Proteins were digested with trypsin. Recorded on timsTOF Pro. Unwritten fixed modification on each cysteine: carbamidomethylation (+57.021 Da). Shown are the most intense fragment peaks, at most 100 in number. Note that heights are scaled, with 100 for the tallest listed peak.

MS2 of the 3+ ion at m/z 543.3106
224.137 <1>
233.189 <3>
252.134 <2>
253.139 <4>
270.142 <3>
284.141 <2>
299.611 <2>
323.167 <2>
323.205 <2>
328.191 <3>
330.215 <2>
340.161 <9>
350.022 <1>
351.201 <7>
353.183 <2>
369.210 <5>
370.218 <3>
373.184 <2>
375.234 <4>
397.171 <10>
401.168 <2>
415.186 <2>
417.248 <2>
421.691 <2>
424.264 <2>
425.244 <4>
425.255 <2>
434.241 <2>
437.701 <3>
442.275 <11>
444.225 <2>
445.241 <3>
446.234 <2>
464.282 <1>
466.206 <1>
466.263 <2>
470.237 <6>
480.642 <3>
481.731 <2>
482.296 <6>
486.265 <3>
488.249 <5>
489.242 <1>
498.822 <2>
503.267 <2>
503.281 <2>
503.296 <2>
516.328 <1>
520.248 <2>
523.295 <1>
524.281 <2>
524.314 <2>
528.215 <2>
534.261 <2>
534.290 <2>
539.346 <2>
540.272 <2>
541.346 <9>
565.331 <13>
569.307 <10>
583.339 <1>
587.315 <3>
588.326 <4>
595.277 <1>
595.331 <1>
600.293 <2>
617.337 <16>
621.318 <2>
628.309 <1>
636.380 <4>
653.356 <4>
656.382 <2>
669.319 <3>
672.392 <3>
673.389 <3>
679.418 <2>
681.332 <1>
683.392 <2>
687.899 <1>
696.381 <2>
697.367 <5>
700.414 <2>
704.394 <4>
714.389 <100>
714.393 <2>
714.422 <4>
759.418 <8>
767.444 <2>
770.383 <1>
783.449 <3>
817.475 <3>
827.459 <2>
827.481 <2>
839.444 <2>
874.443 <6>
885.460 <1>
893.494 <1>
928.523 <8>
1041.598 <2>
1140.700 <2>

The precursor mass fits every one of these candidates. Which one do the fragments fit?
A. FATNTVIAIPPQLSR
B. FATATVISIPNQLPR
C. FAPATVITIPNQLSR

Candidate C: FAPATVITIPNQLSR. b and y ion matches: 2 for A, 1 for B and 10 for C.

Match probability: 99%
Fragment assignments: 340.161 -> int(PNQ), 375.234 -> y3, 470.237 -> b5-H2O, 482.296 -> int(PATVI), 486.265 -> y4-NH3, 488.249 -> b5, 503.296 -> y4, 569.307 -> b6-H2O, 587.315 -> b6, 617.337 -> y5, 696.381 -> y6-H2O, 697.367 -> y6-NH3, 700.414 -> b7, 714.389 -> y6, 783.449 -> b8-H2O, 827.481 -> y7, 928.523 -> y8, 1041.598 -> y9